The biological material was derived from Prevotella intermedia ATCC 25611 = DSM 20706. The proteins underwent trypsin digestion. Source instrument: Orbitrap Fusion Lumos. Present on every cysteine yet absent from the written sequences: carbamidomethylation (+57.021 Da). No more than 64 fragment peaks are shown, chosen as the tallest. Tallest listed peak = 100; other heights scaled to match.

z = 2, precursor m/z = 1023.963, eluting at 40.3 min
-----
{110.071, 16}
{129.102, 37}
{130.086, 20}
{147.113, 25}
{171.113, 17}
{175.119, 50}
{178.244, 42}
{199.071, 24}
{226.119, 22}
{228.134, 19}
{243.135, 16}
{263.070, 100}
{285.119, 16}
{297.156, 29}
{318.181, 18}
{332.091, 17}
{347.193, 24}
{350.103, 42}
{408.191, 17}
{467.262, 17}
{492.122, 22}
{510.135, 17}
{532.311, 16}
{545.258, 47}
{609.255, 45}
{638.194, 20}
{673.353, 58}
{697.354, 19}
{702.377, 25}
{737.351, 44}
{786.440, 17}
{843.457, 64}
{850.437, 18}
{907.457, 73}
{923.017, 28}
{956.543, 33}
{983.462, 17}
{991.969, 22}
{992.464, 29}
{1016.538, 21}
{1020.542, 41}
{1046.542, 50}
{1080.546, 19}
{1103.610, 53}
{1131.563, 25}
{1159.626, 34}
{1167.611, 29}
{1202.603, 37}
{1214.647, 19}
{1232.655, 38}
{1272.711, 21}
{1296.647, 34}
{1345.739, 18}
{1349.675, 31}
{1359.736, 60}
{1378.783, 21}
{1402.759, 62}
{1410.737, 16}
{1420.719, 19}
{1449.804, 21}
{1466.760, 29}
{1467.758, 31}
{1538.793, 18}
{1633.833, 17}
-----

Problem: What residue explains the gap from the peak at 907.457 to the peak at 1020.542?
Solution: Gap of 113.085 observed, consistent with residue mass 113.084 for leucine or isoleucine (L/I).

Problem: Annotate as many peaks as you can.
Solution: [(147.113, "y1 +K"), (347.193, "y3 +AE"), (609.255, "y5 +M[Oxidation]D"), (737.351, "y6 +K"), (850.437, "y7 +I"), (907.457, "y8 +G"), (1020.542, "y9 +L"), (1167.611, "y10 +F"), (1296.647, "y11 +E"), (1466.760, "y13 +GL"), (263.070, "b2 +M[Oxidation]D"), (350.103, "b3 +S"), (510.135, "b4 +C"), (638.194, "b6 +AG"), (129.102, "y1-18"), (130.086, "y1-17"), (545.258, "y5-64"), (673.353, "y6-64"), (786.440, "y7-64"), (843.457, "y8-64"), (956.543, "y9-64"), (1103.610, "y10-64"), (1232.655, "y11-64"), (1345.739, "y12-64"), (1402.759, "y13-64"), (1633.833, "y15-64"), (199.071, "b2-64"), (332.091, "b3-18"), (492.122, "b4-18"), (991.969, "p-64^2"), (318.181, "internal-FLG"), (992.464, "p-64^2 iso1"), (1467.758, "y13 iso1")]

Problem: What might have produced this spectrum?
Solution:
#1 M[Oxidation]DSCAGLEFLGIKM[Oxidation]DAEK (confident)